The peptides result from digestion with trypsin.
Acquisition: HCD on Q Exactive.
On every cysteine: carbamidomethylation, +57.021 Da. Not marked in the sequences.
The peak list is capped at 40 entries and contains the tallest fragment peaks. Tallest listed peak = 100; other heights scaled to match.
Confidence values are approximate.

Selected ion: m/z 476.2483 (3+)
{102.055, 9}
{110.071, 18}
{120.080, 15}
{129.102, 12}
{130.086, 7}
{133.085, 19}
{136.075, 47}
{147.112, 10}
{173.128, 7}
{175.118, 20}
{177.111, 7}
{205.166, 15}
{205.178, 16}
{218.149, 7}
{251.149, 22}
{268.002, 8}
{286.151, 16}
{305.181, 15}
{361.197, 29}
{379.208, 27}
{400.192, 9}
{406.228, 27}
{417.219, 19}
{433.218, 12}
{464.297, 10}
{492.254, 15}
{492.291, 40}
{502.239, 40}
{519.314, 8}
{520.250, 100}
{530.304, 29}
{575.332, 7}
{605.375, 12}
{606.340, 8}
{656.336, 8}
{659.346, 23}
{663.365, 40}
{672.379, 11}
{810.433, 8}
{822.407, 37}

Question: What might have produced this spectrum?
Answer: REFSPFGSITSAK, probability 0.99

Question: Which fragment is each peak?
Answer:
102.055: immonium E
120.080: immonium F
129.102: y1-18
130.086: y1-17
147.112: y1
218.149: y2
286.151: b2
305.181: y3
406.228: y4
433.218: b3
492.254: a4
502.239: b4-18
519.314: y5
520.250: b4
606.340: y6
663.365: y7
810.433: y8
Further peaks fit a co-eluting peptide: HLQIIYEINQR/3 at m/z 476.26, with y1 175.118, b2 251.149, b3 379.208, y3 417.219, b4 492.291, y4 530.304, b5 605.375, y5 659.346, y6 822.407